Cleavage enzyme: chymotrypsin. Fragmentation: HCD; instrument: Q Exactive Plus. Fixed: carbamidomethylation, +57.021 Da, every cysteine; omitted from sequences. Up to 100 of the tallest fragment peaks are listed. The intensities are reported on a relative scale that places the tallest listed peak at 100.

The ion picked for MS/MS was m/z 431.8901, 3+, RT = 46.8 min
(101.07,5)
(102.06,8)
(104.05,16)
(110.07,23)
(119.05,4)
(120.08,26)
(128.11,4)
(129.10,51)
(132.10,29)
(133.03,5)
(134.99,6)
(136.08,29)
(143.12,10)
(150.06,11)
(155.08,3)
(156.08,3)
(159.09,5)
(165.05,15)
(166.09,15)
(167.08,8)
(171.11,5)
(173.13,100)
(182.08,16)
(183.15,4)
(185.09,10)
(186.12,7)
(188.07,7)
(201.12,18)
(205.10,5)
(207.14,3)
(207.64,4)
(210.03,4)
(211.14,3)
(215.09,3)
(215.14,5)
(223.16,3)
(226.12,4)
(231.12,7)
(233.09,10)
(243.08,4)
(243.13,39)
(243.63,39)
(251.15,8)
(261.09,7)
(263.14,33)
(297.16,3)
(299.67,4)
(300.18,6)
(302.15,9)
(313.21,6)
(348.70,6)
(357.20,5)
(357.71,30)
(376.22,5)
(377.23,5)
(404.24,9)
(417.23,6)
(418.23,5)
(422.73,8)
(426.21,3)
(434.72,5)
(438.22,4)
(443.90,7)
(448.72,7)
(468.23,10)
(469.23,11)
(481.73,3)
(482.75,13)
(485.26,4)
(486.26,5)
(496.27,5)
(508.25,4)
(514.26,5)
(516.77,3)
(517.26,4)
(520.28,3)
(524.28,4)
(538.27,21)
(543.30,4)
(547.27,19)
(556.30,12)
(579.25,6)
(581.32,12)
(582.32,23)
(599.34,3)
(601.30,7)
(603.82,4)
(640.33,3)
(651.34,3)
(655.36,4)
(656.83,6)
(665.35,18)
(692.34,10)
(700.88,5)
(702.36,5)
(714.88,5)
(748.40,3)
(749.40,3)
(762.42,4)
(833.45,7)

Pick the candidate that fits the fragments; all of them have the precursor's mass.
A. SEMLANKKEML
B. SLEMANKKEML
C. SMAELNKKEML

Option B.

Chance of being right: 0.99
Ions assigned: 102.06 is immonium E; 104.05 is immonium M; 132.10 is y1+; 173.13 is a2+; 201.12 is b2+; 263.14 is y2+; 417.23 is y7++; 426.21 is prec-NH3+++; 482.75 is y8++; 520.28 is y4+; 538.27 is y9-H2O++; 547.27 is y9++; 603.82 is y10++; 762.42 is y6+; 833.45 is y7+